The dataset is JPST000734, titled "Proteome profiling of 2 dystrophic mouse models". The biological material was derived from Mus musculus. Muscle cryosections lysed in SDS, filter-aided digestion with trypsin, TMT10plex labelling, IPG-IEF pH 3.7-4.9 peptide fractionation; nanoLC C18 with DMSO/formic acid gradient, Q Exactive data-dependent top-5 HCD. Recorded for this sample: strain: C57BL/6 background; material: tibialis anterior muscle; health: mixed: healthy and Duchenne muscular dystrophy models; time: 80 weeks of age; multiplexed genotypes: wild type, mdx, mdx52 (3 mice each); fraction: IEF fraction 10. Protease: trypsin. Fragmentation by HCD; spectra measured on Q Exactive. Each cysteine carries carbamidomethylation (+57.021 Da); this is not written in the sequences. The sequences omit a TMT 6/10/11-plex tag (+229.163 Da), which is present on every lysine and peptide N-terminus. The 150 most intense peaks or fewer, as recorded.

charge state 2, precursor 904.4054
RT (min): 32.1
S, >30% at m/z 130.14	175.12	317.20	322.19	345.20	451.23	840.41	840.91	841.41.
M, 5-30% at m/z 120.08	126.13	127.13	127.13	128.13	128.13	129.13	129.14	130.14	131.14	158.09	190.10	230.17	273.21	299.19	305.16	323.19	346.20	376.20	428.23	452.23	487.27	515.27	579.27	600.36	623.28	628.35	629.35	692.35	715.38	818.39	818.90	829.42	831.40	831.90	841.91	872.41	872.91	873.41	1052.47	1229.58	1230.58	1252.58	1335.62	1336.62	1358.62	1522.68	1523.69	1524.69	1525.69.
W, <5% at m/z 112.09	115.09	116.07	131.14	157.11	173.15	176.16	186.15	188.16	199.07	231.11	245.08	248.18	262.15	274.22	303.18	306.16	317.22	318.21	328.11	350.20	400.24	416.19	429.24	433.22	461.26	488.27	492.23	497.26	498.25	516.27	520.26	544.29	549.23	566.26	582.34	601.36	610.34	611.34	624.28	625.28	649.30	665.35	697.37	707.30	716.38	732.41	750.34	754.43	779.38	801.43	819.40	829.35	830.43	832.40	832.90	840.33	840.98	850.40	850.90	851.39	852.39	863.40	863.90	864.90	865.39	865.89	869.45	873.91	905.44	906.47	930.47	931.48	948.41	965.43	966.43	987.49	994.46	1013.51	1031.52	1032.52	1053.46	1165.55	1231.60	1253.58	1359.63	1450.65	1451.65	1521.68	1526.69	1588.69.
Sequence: DM[Oxidation]SISNTTM[Oxidation]DEFR, 99%
Modified residues: oxidation on M2 and oxidation on M9
Theoretical neutral mass: 1806.7967 Da
Intensity explained: 56%
Backbone bonds with an ion: 10 of 12
Order not fixed by the main ion series: N6-T7, T8-M9
Matched peaks: y1 = 175.12; y2 = 322.19; y3 = 451.23; y4 = 566.26; b1 = 345.20; b2 = 492.23; b3 = 579.27; b4 = 692.35; b5 = 779.38; b7 = 994.46; y1-H2O = 157.11; y1-NH3 = 158.09; y2-NH3 = 305.16; y3-H2O = 433.22; y4-NH3 = 549.23; y5-CH4SO = 649.30; y6-CH4SO = 750.34; y7-CH4SO = 851.39; y8-CH4SO = 965.43; y9-CH4SO = 1052.47; y10-CH4SO = 1165.55; y11-CH4SO = 1252.58; b2-CH4SO = 428.23; b3-CH4SO = 515.27; b4-CH4SO = 628.35; b5-CH4SO = 715.38; b6-CH4SO = 829.42; b7-CH4SO = 930.47; b8-CH4SO = 1031.52; a1 = 317.20; prec-CH4SO++ = 872.41; immonium R-NH3 = 112.09; immonium F = 120.08; tag ion = 230.17; reporter ion = 126.13; reporter ion = 127.13; reporter ion = 127.13; reporter ion = 128.13; reporter ion = 128.13; reporter ion = 129.13; reporter ion = 129.14; reporter ion = 130.14; reporter ion = 130.14; reporter ion = 131.14; reporter ion = 131.14; y2-NH3 iso1 = 306.16; a1 iso1 = 318.21; y2 iso1 = 323.19; b1 iso1 = 346.20; b2-CH4SO iso1 = 429.24; y3 iso1 = 452.23; b3-CH4SO iso1 = 516.27; b4-CH4SO iso1 = 629.35; b5-CH4SO iso1 = 716.38; b6-CH4SO iso1 = 830.43; y7-CH4SO iso1 = 852.39; prec-CH4SO++ iso1 = 872.91; prec-CH4SO++ iso2 = 873.41; prec-CH4SO++ iso3 = 873.91; b7-CH4SO iso1 = 931.48; y8-CH4SO iso1 = 966.43; y9-CH4SO iso1 = 1053.46; y11-CH4SO iso1 = 1253.58